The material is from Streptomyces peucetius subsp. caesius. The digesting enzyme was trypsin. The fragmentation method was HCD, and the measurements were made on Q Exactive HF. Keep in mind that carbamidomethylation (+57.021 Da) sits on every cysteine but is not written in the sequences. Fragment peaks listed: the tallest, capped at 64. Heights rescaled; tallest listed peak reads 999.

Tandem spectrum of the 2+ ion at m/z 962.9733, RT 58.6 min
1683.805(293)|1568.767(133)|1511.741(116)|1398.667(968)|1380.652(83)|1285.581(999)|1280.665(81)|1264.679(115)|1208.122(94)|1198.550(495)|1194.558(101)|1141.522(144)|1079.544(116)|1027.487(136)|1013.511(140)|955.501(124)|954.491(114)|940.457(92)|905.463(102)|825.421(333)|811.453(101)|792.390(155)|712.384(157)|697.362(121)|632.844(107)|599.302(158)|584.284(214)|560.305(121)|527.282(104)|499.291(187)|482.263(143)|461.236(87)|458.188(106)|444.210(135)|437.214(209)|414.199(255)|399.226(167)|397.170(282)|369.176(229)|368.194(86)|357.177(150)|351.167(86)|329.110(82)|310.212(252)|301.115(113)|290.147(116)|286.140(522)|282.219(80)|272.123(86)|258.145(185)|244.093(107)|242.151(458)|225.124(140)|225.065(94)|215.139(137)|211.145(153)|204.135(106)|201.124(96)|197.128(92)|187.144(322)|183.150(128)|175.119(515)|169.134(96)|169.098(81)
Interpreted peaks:
175.119 y(1) +R
290.147 y(2) +D
437.214 y(3) +F
584.284 y(4) +F
697.362 y(5) +L
825.421 y(6) +Q
940.457 y(7) +D
1027.487 y(8) +S
1141.522 y(9) +N
1198.550 y(10) +G
1285.581 y(11) +S
1398.667 y(12) +L
1511.741 y(13) +I
1568.767 y(14) +G
1683.805 y(15) +D
242.151 b(2) +LQ
357.177 b(3) +D
414.199 b(4) +G
527.282 b(5) +I
1380.652 y(12)-H2O
225.124 b(2)-NH3
397.170 b(4)-NH3
499.291 a(5)
201.124 internal LS
244.093 internal QD
258.145 internal LSG
286.140 internal DGI
301.115 internal QDG
399.226 internal DGIL
444.210 internal SDQL
Assignment: LQDGILSGNSDQLFFDR
Match probability: 0.99
Modifications: none; Monoisotopic mass: 1923.9327 Da; Intensity explained: 65%; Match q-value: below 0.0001; Stretches of unproven order: L1-Q2